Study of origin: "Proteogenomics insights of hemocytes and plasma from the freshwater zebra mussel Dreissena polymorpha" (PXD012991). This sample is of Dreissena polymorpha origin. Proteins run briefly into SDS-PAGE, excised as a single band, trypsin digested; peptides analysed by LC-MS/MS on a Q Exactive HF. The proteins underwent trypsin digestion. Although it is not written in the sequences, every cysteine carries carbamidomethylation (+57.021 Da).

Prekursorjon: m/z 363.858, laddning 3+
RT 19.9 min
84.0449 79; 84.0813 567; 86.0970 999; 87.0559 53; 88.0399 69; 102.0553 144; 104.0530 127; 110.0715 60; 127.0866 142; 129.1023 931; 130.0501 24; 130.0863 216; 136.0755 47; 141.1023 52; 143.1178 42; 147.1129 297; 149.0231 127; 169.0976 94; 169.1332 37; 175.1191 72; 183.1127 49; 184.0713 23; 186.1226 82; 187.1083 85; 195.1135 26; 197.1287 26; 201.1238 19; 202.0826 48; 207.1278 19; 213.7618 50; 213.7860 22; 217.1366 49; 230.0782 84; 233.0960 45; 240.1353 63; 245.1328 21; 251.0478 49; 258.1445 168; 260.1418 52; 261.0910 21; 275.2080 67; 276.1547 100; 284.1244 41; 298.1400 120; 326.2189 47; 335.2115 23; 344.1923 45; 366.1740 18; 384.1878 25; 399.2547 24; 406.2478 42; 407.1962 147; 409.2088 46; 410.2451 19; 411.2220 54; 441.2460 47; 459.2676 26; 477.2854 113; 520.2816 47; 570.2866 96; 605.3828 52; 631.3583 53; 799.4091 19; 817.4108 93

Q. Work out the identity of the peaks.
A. y1 +K (147.1129), y2 +E (276.1547), y3 +M (407.1962), y4 +L (520.2816), y7 +PAE (817.4108), y7++ (409.2088), b5 (441.2460), b6 +E (570.2866), y1-H2O (129.1023), y1-NH3 (130.0863), y2-H2O (258.1445), y7-H2O (799.4091), internal PAE (298.1400), internal PAEL (411.2220), immonium E-H2O (84.0449), immonium K-NH3 (84.0813), immonium L/I (86.0970), immonium E (102.0553), immonium M (104.0530)

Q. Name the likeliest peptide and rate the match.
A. SGKPAELMEK
P(correct): 99%
Other possibilities: none